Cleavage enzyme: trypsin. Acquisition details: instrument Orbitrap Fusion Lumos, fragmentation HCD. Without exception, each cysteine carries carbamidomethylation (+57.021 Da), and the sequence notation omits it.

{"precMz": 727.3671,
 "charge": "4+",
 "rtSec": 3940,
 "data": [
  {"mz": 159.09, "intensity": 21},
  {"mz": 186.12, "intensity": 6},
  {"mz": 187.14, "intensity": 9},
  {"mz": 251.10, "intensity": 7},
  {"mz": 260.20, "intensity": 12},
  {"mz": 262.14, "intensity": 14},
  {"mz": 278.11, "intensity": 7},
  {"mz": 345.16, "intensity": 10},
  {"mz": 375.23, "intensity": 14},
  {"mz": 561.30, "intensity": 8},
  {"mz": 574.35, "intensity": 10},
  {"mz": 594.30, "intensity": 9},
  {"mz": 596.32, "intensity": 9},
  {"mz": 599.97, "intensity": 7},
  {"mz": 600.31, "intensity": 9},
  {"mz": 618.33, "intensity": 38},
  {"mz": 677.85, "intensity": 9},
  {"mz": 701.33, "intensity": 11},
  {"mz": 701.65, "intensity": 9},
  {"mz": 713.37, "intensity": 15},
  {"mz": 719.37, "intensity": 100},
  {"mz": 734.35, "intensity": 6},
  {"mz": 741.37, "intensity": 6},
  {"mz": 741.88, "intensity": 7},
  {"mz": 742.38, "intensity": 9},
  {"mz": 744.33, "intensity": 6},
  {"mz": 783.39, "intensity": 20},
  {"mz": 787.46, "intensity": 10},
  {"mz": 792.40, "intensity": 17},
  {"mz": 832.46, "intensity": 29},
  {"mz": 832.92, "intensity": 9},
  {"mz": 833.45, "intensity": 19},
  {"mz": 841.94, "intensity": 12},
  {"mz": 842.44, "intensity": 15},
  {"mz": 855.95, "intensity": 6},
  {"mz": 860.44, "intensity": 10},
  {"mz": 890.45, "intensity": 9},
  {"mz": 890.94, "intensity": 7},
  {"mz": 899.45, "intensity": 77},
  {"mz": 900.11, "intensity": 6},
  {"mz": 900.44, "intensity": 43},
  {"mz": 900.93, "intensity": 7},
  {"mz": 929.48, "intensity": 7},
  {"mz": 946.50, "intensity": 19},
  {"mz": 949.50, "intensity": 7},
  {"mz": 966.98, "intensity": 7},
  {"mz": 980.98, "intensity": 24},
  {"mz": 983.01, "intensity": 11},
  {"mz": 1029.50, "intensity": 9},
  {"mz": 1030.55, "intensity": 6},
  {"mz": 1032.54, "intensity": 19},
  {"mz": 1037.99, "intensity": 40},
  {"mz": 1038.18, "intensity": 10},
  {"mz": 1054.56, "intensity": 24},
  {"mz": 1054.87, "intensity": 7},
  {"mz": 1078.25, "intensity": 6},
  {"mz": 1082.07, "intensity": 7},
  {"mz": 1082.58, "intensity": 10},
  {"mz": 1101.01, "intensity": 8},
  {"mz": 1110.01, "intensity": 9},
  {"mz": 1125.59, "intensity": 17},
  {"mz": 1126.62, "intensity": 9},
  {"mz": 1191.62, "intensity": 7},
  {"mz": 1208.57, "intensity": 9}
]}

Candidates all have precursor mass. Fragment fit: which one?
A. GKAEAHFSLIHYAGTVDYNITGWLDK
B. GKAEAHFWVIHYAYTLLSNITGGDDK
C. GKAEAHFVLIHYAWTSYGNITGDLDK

Candidate A.

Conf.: near certain, 99%
Annotated peaks:
mz,ion
262.14,y2+
375.23,y3+
561.30,y4+
618.33,y5+
719.37,y6+
832.46,y7+
946.50,y8+
186.12,b2+
594.30,b6+
741.37,b7+
1191.62,b11+
596.32,b11++
677.85,b12++
713.37,b13++
741.88,b14++
792.40,b15++
841.94,b16++
899.45,b17++
599.97,b17+++
980.98,b18++
1037.99,b19++
929.48,y8-NH3+
783.39,b15-H2O++
890.45,b17-H2O++
890.94,b17-NH3++
1029.50,b19-NH3++
278.11,internal-YN
345.16,internal-TGW
159.09,Imm-W
600.31,b17+++ 13C
742.38,b14++ 13C
842.44,b16++ 13C